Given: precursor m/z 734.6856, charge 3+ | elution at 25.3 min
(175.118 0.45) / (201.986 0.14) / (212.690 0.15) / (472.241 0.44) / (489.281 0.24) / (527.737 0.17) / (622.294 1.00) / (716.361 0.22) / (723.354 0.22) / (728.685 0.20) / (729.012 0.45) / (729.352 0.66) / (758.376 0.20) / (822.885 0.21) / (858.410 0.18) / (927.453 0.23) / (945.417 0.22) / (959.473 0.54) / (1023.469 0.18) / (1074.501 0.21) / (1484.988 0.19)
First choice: RRPYGSPEGQDTMTHNSLR
Match probability: 90%
Modified residues: none; Elemental formula: C90H144N32O31S; Calculated monoisotopic mass: 2201.0396 Da; Precursor mass error: -2.1 ppm; Bonds covered: 8 of 18; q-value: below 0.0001; Protein: Polypeptide N-acetylgalactosaminyltransferase 11 (GALNT11, Q8NCW6); Residues: 383-401; Neutral mass: 2201.035 Da; Stretches of unproven order: P3-E8, G9-Q10, M13-H15, N16-L18
Assignments: 622.294: b11++; 729.352: prec-NH3+++ isotope; 959.473: y8; 175.118: y1; 729.012: prec-NH3+++; 472.241: b8++; 489.281: y4; 945.417: y17++; 1074.501: y9; 728.685: prec-H2O+++; 1023.469: y18++; 858.410: y7

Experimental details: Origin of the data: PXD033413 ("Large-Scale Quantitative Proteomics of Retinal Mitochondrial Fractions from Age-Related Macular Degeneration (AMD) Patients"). Organism(s): Homo sapiens. Sample details: material: retinal pigment epithelium, organelle-enriched fraction; clinical group: no AMD (Minnesota Grading System stage 1). The proteins were cleaved with trypsin. The mass spectrometer used for acquisition was Orbitrap Fusion Lumos.